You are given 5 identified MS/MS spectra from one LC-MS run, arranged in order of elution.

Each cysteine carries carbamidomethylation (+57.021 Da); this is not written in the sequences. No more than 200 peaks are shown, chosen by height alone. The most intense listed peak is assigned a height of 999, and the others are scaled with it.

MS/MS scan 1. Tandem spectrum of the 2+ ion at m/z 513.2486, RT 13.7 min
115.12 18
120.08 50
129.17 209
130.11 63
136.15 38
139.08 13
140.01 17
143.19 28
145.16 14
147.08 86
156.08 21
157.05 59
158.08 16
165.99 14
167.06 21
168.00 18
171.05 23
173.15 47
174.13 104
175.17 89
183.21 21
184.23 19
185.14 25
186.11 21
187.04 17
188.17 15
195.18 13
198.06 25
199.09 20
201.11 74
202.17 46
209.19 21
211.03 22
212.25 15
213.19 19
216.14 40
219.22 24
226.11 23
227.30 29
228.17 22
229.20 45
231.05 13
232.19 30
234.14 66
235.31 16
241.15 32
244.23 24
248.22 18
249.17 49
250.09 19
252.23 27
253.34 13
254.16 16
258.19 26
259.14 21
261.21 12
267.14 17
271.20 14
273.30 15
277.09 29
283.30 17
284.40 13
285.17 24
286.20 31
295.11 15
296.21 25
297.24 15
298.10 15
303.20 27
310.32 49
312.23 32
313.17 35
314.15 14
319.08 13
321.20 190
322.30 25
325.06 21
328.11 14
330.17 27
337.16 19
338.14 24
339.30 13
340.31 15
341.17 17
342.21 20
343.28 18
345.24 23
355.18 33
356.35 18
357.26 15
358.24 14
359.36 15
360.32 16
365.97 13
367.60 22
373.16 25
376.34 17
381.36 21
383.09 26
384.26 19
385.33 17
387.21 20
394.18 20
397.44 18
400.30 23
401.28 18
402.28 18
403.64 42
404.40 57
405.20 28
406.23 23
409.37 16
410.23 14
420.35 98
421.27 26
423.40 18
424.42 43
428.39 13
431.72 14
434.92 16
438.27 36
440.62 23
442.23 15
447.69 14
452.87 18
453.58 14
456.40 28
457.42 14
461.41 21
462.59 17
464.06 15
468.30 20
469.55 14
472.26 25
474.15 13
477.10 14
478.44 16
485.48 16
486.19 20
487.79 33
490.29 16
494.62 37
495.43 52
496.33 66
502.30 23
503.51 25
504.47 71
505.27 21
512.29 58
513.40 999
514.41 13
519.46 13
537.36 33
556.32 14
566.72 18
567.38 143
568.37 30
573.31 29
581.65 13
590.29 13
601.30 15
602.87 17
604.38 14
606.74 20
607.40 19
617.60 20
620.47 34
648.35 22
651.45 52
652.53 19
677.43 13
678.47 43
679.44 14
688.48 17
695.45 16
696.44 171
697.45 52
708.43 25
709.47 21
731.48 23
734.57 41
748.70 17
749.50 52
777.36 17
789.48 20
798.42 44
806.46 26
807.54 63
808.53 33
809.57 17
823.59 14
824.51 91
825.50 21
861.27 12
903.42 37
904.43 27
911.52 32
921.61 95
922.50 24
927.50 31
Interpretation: NSQEFVSSK (confidence 99%)
Calculated monoisotopic mass: 1024.4825 Da
Cleavages seen: 8 of 8
Observed mass: 1024.483 Da
Matched peaks:
immonium F 120.08
y1-H2O 129.17
y1 147.08
a2 174.13
b2-NH3 185.14
b2 202.17
y2 234.14
b3-H2O 312.23
b3-NH3 313.17
y3 321.20
b3 330.17
y4 420.35
y4+i 421.27
b4-NH3 442.23
precursor-H2O²⁺ 504.47
y5 567.38
y5+i 568.37
a6 677.43
y6 696.44
y6+i 697.45
y7 824.51
y7+i 825.50
y8 911.52

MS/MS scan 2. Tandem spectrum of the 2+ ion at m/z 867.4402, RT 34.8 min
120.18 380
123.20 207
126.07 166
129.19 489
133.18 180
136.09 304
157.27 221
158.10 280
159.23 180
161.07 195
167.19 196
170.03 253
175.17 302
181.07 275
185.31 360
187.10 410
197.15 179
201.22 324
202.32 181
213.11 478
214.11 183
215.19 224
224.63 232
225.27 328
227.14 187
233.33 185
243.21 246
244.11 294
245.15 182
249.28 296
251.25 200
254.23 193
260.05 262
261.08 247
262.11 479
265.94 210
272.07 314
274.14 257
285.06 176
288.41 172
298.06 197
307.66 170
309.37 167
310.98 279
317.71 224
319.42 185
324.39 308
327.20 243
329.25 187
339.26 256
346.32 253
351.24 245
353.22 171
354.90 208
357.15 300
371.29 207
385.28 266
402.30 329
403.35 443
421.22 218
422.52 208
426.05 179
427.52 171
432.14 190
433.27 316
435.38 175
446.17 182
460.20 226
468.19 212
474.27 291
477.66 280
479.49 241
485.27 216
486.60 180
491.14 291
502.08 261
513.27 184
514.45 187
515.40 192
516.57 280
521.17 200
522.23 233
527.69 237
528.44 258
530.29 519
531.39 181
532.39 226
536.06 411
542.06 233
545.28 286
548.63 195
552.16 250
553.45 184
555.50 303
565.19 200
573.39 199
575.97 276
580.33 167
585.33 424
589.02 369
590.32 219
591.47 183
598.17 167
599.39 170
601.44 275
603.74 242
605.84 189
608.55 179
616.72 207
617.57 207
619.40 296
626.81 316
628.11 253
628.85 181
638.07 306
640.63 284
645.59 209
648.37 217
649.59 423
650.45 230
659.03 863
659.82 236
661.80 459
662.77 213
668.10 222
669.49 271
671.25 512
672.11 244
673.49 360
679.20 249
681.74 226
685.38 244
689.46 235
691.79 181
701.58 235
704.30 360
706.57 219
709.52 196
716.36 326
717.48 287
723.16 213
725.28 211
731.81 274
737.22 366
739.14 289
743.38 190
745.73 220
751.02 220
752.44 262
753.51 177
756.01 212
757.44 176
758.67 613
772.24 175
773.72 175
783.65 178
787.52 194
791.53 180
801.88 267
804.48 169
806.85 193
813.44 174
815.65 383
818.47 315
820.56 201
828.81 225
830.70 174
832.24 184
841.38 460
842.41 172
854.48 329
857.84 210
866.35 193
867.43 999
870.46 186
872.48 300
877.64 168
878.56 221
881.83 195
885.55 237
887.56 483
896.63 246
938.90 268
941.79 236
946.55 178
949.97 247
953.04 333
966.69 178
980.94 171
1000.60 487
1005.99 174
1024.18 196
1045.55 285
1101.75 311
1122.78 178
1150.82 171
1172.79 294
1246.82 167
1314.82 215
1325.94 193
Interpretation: NM(+15.99)SAAAATELIIEGQAK (confidence 99%)
Calculated monoisotopic mass: 1732.8666 Da
Cleavages seen: 11 of 16
Observed mass: 1732.866 Da
Matched peaks:
y1-H2O 129.19
b2-H2O 244.11
b2 262.11
y3 346.32
y4-H2O 385.28
y4 403.35
b5-NH3 474.27
b5 491.14
y5 532.39
b6-NH3 545.28
y6 645.59
y15²⁺ 737.22
y7 758.67
y9 1000.60
y10 1101.75
y11 1172.79
y13 1314.82

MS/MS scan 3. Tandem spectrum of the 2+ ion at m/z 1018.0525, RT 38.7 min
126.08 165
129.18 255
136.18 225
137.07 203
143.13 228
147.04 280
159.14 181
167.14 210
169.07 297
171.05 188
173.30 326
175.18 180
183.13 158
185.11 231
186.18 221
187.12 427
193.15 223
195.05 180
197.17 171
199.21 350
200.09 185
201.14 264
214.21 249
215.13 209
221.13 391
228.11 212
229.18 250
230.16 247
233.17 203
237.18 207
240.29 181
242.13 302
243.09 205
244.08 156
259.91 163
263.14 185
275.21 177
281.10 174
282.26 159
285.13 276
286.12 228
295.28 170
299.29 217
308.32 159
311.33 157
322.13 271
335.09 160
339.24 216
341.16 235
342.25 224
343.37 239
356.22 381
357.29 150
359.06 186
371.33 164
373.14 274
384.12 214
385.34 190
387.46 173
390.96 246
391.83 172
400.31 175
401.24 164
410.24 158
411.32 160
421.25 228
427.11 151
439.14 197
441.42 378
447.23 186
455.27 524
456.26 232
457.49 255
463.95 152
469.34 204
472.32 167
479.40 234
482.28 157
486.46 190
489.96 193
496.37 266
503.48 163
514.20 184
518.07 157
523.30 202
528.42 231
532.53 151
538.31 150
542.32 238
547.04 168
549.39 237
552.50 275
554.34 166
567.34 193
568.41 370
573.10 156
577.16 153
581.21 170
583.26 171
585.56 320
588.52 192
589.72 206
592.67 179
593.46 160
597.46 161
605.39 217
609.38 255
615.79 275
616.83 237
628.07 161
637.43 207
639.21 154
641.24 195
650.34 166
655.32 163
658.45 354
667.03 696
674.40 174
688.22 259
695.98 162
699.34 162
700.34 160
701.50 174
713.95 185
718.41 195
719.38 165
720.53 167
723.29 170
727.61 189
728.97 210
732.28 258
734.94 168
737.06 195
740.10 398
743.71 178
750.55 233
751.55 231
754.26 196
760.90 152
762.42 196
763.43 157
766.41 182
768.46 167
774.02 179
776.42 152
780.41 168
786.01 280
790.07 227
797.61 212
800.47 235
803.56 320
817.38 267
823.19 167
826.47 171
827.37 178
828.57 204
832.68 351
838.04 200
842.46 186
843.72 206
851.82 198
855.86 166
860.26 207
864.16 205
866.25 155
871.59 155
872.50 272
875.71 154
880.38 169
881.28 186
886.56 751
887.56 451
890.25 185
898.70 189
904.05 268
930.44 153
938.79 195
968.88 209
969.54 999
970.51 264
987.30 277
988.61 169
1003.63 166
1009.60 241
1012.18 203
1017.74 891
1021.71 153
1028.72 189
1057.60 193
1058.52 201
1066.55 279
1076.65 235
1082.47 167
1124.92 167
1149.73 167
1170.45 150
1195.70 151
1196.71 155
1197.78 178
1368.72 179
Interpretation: NVAAVIVTANLPPFSHAGEK (confidence 99%)
Calculated monoisotopic mass: 2034.0898 Da
Cleavages seen: 12 of 19
Observed mass: 2034.090 Da
Matched peaks:
y1 147.04
b2-NH3 197.17
b2 214.21
b3 285.13
b4-NH3 339.24
b4 356.22
b5 455.27
b6 568.41
b7-NH3 650.34
b8 768.46
y8 872.50
y9 969.54
y9+i 970.51
b11 1066.55
y10 1082.47
y11 1196.71
y13 1368.72

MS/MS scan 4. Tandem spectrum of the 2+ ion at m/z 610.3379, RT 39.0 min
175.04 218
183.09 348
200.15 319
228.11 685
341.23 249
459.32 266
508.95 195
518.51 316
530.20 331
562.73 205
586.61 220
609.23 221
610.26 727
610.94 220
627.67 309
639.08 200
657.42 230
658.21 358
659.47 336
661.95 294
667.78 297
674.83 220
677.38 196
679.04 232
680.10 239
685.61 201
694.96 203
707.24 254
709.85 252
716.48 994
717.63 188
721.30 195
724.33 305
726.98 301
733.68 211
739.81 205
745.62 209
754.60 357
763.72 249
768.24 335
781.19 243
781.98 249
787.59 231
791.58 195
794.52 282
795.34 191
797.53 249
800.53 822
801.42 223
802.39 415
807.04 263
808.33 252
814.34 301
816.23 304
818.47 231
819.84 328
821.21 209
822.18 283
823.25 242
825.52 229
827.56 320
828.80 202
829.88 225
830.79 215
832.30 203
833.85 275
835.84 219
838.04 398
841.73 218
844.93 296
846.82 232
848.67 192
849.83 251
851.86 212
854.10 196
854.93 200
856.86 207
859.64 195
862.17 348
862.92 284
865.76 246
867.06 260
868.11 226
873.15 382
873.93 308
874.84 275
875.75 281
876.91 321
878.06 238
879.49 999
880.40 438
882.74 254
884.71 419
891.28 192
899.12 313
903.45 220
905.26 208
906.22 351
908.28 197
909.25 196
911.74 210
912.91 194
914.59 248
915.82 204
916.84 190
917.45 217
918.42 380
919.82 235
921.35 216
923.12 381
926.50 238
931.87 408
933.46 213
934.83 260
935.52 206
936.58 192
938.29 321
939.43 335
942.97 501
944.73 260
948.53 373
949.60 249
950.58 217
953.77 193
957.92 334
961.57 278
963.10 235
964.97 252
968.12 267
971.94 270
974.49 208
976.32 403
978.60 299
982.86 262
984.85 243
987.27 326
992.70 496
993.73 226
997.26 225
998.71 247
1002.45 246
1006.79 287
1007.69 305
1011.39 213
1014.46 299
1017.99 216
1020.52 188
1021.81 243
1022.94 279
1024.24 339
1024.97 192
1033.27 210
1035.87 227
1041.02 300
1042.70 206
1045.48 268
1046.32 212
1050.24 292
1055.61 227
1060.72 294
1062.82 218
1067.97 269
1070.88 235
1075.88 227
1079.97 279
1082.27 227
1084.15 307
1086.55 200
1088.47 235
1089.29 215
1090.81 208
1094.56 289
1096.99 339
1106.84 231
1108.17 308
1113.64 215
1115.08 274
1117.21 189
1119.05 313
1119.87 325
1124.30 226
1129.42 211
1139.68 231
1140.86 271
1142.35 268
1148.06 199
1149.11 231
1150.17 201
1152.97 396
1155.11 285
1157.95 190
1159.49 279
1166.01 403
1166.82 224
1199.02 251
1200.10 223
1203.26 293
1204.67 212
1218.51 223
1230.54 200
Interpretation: LNLYGEELLR (confidence 90%)
Calculated monoisotopic mass: 1218.6608 Da
Cleavages seen: 6 of 9
Observed mass: 1218.661 Da
Matched peaks:
y1 175.04
a2 200.15
b2 228.11
b3 341.23
y4 530.20
y5 659.47
y6 716.48
y6+i 717.63
y7 879.49
y7+i 880.40
y8 992.70
y8+i 993.73
b9 1045.48
b9+i 1046.32

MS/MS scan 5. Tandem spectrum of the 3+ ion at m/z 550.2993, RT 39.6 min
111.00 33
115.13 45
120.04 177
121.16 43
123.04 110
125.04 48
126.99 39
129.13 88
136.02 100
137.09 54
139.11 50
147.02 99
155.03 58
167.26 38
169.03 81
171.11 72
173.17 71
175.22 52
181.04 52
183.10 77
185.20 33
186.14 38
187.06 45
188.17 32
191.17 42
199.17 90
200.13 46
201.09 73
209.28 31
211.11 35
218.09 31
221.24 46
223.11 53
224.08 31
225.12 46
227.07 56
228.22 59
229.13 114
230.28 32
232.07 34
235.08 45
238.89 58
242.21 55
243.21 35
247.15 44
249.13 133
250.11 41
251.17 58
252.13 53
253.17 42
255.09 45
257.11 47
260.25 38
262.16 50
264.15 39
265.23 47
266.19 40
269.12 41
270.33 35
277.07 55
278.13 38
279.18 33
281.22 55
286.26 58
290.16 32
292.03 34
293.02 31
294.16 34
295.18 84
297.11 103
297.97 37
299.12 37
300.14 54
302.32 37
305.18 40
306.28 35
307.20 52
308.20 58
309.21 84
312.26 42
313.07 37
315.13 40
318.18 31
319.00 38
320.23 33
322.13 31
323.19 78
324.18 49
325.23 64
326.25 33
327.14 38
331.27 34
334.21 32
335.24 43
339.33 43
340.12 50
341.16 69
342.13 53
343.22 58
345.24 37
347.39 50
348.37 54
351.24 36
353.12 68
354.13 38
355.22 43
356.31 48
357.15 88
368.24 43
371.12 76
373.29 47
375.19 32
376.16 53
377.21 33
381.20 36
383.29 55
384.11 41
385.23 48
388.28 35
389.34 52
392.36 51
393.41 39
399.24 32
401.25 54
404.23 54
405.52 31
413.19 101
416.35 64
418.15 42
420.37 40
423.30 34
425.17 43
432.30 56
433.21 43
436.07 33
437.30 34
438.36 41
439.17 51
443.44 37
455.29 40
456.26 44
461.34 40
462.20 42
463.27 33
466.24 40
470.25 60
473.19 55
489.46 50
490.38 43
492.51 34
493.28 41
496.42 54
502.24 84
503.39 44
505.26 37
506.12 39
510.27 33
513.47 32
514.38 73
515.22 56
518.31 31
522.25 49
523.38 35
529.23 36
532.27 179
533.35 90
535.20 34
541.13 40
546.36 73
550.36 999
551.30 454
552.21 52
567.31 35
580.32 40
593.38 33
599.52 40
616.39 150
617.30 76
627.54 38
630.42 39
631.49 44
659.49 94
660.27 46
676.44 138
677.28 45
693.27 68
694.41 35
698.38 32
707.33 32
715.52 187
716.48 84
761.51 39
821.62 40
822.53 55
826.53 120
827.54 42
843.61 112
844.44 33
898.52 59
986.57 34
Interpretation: INNFGFIQVNNQLK (confidence 99%)
Calculated monoisotopic mass: 1647.8733 Da
Cleavages seen: 10 of 13
Observed mass: 1647.876 Da
Matched peaks:
immonium F 120.04
y1-H2O 129.13
y1 147.02
b2 228.22
y2 260.25
y3 388.28
y4 502.24
b5 546.36
y5 616.39
y5+i 617.30
b6 693.27
b6+i 694.41
y6 715.52
y6+i 716.48
y7 843.61
y7+i 844.44

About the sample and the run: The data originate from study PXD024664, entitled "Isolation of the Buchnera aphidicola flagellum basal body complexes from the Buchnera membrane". The sample analysed here came from Buchnera aphidicola str. APS (Acyrthosiphon pisum). Buchnera cells isolated from pea aphids, lysed (lysozyme, EDTA, Triton, DNase), pH 10, 5000g spins, 30,000g pellet in TET buffer; SDS-PAGE bands excised; C18 nanoLC-MS/MS on Orbitrap Fusion, HCD; SEQUEST/Proteome Discoverer. Recorded for this sample: strain: APS (symbiont of Acyrthosiphon pisum); material: Buchnera cells isolated from pea aphids; host: Acyrthosiphon pisum line LSR1, 4th instar. Digestion of the proteins employed trypsin. Instrument of acquisition: Orbitrap Fusion. Expect fragment mass errors of up to 0.5 m/z.